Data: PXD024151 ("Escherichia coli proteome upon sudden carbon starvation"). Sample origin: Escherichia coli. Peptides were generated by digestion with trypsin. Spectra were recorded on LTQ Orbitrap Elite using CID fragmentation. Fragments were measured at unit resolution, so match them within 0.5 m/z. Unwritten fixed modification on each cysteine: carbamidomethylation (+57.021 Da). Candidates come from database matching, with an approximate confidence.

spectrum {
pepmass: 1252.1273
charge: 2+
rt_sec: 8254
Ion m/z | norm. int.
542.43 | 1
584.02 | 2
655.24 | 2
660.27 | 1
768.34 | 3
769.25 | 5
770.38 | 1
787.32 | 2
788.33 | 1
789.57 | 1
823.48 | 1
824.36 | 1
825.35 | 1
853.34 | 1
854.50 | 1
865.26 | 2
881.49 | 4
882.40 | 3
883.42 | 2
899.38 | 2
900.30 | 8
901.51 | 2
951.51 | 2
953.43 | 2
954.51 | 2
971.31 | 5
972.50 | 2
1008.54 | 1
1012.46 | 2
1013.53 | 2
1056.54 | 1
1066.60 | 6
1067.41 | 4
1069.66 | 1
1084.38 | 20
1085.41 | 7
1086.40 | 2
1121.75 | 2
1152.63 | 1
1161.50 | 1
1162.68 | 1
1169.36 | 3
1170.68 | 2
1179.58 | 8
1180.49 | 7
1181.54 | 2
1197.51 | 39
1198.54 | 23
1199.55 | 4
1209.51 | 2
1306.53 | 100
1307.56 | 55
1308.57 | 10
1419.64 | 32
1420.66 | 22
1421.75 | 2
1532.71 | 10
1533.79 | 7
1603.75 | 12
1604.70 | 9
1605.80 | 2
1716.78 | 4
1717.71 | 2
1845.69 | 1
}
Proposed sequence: GQMPEDEIALLPEEYQVESVVK (probable)
Modified residues: none
Theoretical neutral mass: 2502.2200 Da
Bonds covered: 7 of 21
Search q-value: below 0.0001
Source protein: Ribosomal RNA small subunit methyltransferase G (rsmG, P0A6U7)
Protein's organism: Escherichia coli
Neutral mass: 2502.240 Da
Marked peaks:
- y(11), 1306.53
- y(11) isotope, 1307.56
- b(11), 1197.51
- y(12), 1419.64
- b(11) isotope, 1198.54
- y(12) isotope, 1420.66
- b(10), 1084.38
- y(14), 1603.75
- y(13), 1532.71
- y(14) isotope, 1604.70
- b(8), 900.30
- b(11)-18, 1179.58
- b(10) isotope, 1085.41
- y(13) isotope, 1533.79
- b(9), 971.31
- b(7)-18, 769.25
- y(15), 1716.78
- b(9) isotope, 972.50
- b(9)-18, 953.43
- y(15) isotope, 1717.71
- y(10), 1209.51
- y(6), 660.27